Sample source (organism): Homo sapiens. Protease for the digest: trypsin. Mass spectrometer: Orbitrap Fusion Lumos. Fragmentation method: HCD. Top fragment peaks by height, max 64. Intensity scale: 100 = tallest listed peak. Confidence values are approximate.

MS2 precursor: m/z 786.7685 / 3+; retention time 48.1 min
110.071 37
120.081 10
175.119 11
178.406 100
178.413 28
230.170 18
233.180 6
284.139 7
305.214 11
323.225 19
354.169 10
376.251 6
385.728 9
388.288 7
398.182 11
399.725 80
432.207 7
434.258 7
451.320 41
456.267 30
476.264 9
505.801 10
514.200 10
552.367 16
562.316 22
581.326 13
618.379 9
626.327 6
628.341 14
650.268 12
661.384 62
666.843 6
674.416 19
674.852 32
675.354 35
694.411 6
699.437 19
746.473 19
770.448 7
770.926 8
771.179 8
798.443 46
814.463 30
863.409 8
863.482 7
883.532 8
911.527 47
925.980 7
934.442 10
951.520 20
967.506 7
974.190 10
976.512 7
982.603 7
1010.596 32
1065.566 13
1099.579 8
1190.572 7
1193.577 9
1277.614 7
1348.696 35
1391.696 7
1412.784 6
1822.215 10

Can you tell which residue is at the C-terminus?
K = lysine.

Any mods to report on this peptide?
Yes. Modification list: a TMTpro tag on the N-terminus and a TMTpro tag on K15.

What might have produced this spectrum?
[TMTpro]-GAEVHLVPWNHDFTK[TMTpro]
Assignment confidence: very high

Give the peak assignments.
y1 = 451.320, y2 = 552.367, y3 = 699.437, y4 = 814.463, y5 = 951.520, y5^2 = 476.264, y6 = 1065.566, y7^2 = 626.327, y8 = 1348.696, y8^2 = 674.852, b3 = 562.316, b4 = 661.384, b5 = 798.443, b5^2 = 399.725, b6 = 911.527, b6^2 = 456.267, b7 = 1010.596, b7^2 = 505.801, a5 = 770.448, a6 = 883.532, a7 = 982.603, int. PW = 284.139, int. PWN = 398.182, int. PWNHD = 650.268, immonium H = 110.071, immonium F = 120.081, whole tag = 305.214, y8^2+i = 675.354

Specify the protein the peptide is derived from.
Carbamoyl-phosphate synthase [ammonia], mitochondrial (CPS1, P31327), residues 239 to 253.

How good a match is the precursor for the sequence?
A theoretical m/z of 786.7665 puts the error at +2.5 ppm.

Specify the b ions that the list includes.
b3, b4, b5, b6 and b7.

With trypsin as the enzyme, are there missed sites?
The peptide contains none.